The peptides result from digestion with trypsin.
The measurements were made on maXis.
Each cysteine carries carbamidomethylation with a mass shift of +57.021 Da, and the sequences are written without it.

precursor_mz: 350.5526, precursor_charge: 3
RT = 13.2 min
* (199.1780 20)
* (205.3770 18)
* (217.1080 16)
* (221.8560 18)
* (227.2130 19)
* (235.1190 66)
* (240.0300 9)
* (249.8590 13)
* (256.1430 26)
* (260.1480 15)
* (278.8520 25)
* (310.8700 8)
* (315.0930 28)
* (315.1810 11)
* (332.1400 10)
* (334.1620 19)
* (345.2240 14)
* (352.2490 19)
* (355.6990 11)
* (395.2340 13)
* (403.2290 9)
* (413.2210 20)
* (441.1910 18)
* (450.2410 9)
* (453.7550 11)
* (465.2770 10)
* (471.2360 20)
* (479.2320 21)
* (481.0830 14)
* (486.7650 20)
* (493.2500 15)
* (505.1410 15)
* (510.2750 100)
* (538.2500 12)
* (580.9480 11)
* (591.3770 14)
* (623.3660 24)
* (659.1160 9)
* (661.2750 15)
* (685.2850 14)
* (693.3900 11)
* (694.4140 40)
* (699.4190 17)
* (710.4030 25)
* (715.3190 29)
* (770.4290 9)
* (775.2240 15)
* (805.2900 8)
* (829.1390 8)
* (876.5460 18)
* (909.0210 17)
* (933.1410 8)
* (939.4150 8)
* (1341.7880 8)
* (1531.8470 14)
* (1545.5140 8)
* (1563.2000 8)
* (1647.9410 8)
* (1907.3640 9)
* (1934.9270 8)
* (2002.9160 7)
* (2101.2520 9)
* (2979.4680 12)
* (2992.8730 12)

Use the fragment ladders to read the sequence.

Given a precursor m/z of 350.5526 and a charge of 3+, the neutral mass equals 1048.636 Da.

Stepping through the y ions from the C-terminus, beginning from water plus a proton (19.018):
y 413.2210: +394.2032 = an open gap
y 510.2750: +97.0540 = P
y 623.3660: +113.0910 = L/I
y 710.4030: +87.0370 = S
Beyond the last y ion, up to the whole peptide (MH+): 339.24 = an open gap

These steps get as far as [339.24 Da]SLP[394.2032 Da], leaving the gaps open. Leu and Ile weigh the same, so both are written L.

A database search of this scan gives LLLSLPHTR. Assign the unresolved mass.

LLL weighs 339.252, for the gap of 339.24.
HTR weighs 394.208, for the gap of 394.2032.
Calculated mass 1048.639 Da; observed 1048.636 Da.

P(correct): 99%
Peak assignments: y3+ (413.22); y4+ (510.28); y5+ (623.37); y6+ (710.40); y6++ (355.70); y4-NH3+ (493.25); y7-H2O++ (403.23); a2+ (199.18)